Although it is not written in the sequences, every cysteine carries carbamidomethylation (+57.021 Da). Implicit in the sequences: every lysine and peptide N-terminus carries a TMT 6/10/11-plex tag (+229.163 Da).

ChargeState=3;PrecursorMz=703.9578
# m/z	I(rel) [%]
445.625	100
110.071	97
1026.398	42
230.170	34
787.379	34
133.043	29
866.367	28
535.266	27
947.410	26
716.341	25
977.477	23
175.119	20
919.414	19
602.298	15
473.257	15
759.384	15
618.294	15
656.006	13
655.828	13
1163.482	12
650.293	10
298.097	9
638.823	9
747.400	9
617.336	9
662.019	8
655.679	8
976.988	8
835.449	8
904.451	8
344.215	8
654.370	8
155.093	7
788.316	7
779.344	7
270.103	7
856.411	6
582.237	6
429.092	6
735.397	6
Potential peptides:
- NEENACHCSEDCLSR: 99%
Modified residues: only the fixed ones | Calculated mass: 2108.8513 Da | Precursor error: +0.1 ppm | Share of listed intensity explained: 62% | From protein: Autotaxin (Enpp2, Q64610) | Protein's organism: Rattus norvegicus
Identified fragments: {"175.119": "y(1)", "535.266": "y(4)", "650.293": "y(5)", "866.367": "y(7)", "1026.398": "y(8)", "582.237": "y(9)²⁺", "344.215": "b(1)", "473.257": "b(2)", "602.298": "b(3)", "716.341": "b(4)", "787.379": "b(5)", "947.410": "b(6)", "759.384": "a(5)", "919.414": "a(6)", "270.103": "CH-CO internal", "298.097": "CH internal", "110.071": "immonium H", "133.043": "immonium C(cam)", "230.170": "tag ion"}

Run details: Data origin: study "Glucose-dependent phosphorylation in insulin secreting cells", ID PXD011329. Sample species: Rattus norvegicus. The study asks how glucose stimulation changes protein phosphorylation and kinase activity over time in insulin-secreting rat beta-cells. INS-1E cells were exposed to high glucose (16.7 mM) or kept at low glucose (2.5 mM) for 5, 30 and 60 min. Samples were TMT10plex-multiplexed, so each run holds several conditions, and both phospho-enriched and non-enriched fractions were analysed. Recorded for this sample: strain: INS-1E; material: cell lysate; medium: Krebs-Ringer bicarbonate HEPES buffer; extract: TiO2 phosphopeptide-enriched; multiplexed conditions: high glucose 16.7 mM and low glucose 2.5 mM at 5, 30 and 60 min. Proteins were proteolysed with trypsin. The measurements were made on LTQ Orbitrap Elite.